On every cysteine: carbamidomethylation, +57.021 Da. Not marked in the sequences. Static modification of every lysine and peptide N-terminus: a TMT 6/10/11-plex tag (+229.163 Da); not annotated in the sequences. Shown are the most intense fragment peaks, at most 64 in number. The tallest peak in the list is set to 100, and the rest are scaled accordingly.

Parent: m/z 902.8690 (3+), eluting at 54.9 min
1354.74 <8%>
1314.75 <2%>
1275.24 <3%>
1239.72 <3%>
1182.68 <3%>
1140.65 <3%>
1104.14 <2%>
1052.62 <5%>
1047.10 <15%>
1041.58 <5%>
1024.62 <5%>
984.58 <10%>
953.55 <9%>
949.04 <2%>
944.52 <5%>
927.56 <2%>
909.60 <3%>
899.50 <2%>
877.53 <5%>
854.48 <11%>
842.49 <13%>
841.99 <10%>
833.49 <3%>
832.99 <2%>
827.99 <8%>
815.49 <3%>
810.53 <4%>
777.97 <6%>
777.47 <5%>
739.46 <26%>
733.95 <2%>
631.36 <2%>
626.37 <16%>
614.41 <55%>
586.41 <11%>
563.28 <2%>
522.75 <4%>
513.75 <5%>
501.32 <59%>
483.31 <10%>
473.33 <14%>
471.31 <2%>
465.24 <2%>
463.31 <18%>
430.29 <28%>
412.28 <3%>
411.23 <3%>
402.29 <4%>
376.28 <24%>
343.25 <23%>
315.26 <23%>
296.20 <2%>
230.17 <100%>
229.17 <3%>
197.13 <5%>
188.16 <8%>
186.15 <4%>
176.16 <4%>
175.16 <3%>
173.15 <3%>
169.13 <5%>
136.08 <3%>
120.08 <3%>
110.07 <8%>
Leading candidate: ISALPVVDESGKVVDIYSK
Probability: 99%
Lower-ranked matches: none found
PTMs: only the fixed ones; Calculated mass: 2705.5824 Da; Intensity explained: 86%; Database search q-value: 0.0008; Source protein: 5'-AMP-activated protein kinase subunit gamma-2 (Prkag2, Q91WG5); Residues: 454-472; Stretches of unproven order: P5-V6, G11-K12
Ion assignments: 136.08 is Imm-Y, 169.13 is int(PV-28), 197.13 is int(PV), 230.17 is intact tag, 296.20 is int(PVV), 315.26 is a1, 343.25 is b1, 376.28 is y1, 402.29 is a2, 411.23 is int(PVVD), 412.28 is b2-18, 430.29 is b2, 463.31 is y2, 473.33 is a3, 483.31 is b3-18, 501.32 is b3, 586.41 is a4, 614.41 is b4, 626.37 is y3, 631.36 is int(ESGK), 733.95 is y9^2, 739.46 is y4, 777.47 is y10^2, 777.97 is y10^2 isotope, 810.53 is b6, 827.99 is b12^2, 832.99 is y11-18^2, 833.49 is y11-18^2 isotope, 841.99 is y11^2, 842.49 is y11^2 isotope, 854.48 is y5, 877.53 is b13^2, 899.50 is y12^2, 909.60 is b7, 949.04 is y13^2, 953.55 is y6, 984.58 is b15^2, 1024.62 is b8, 1047.10 is y15^2, 1052.62 is y7, 1182.68 is y18^2

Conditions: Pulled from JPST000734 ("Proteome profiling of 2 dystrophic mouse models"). The sample was taken from Mus musculus. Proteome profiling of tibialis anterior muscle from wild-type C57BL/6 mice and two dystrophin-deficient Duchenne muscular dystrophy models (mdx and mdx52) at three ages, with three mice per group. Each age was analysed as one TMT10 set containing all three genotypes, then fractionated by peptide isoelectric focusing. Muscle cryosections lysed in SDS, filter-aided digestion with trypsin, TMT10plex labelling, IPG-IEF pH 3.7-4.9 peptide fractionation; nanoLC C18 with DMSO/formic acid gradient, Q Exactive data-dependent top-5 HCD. Enzymatic digestion was performed using trypsin. Data were collected with HCD fragmentation on Q Exactive.